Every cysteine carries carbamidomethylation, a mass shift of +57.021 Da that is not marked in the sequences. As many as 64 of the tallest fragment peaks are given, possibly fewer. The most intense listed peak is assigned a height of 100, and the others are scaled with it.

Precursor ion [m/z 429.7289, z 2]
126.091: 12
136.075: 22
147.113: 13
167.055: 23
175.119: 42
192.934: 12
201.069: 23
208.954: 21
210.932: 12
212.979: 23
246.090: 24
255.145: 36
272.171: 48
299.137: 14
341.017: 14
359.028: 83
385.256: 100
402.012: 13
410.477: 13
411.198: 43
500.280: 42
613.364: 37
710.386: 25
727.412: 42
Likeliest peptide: MNLDIPR, probability 99%
Mods: none | Calculated mass: 857.4429 Da | Intensity explained: 54% | Bond coverage: 6 of 6 | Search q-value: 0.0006 | Species: Staphylococcus aureus | Observed mass: 857.443 Da
Peak assignments: {"y(1)": 175.12, "b(2)": 246.09, "y(2)-NH3": 255.15, "y(2)": 272.17, "y(3)": 385.26, "y(4)": 500.28, "y(5)": 613.36, "y(6)-NH3": 710.39, "y(6)": 727.41}

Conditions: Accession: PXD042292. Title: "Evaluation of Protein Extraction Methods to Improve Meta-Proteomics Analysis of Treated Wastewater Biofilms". Enzymatic digestion was performed using trypsin. Source instrument: Q Exactive HF.